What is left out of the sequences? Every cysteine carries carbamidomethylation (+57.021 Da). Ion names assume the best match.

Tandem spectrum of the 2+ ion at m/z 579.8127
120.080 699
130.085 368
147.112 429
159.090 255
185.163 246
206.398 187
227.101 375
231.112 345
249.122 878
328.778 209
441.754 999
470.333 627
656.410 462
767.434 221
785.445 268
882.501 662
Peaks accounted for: imm. F (120.080), y1-17 (130.085), y1 (147.112), imm. W (159.090), internal PE (227.101), a2 (249.122), y7^2+ (441.754), y4 (470.333), y5 (656.410), y6-18 (767.434), y6 (785.445), y7 (882.501)
Best hit: EFPEWPLLK
Match confidence: near certain
Molecular formula: C58H83N11O14; Precursor error: -1.1 ppm; Explained intensity: 86%; Bond coverage: 5 of 8; Organism: Caenorhabditis elegans; Observed mass: 1157.611 Da; Order taken from the database: E1-F2, P6-L8

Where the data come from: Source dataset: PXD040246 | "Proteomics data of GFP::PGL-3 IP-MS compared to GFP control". The sample was prepared from Caenorhabditis elegans. Sample conditions: material: embryos; treatment: heat stress (26 °C); extract: GFP-Trap immunoprecipitation. Enzyme used for proteolysis: trypsin. Fragmentation: HCD; instrument: Orbitrap Exploris 480.